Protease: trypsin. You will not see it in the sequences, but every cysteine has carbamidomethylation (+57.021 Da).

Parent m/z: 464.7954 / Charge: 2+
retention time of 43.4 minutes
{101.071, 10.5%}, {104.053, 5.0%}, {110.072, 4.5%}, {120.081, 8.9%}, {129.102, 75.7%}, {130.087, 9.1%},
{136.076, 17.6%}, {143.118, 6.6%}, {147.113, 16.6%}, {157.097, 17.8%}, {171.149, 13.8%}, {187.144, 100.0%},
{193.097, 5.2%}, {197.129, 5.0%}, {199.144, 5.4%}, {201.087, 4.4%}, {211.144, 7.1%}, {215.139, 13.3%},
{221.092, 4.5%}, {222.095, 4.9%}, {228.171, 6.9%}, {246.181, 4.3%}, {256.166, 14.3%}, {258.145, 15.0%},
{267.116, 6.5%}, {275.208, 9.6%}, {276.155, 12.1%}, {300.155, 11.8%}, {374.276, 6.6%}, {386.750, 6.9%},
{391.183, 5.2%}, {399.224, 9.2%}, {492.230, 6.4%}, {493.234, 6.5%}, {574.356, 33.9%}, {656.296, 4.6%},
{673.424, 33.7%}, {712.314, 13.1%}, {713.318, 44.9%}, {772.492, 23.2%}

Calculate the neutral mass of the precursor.
The m/z less the proton mass (1.00728), all multiplied by 2, is 927.576 Da.

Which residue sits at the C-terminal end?
Lysine [K].

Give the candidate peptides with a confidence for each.
GVVVAEVKK 99%

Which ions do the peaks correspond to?
129.102 [a2], 130.087 [y1-NH3], 147.113 [y1], 157.097 [b2], 171.149 [int VV-CO], 199.144 [int VV], 201.087 [int AE], 228.171 [a3], 256.166 [b3], 275.208 [y2], 300.155 [int VAE], 374.276 [y3], 386.750 [y7^2], 399.224 [int VVAE], 574.356 [y5], 673.424 [y6], 772.492 [y7]

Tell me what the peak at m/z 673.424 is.
Identity of m/z 673.424: y6 - the last 6 residues (VAEVKK), charge 1+.

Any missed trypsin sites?
1, namely after K8.

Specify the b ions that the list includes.
b2 and b3.

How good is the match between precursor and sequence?
Taking 464.7949 as the calculated m/z, the error equals +1.0 ppm.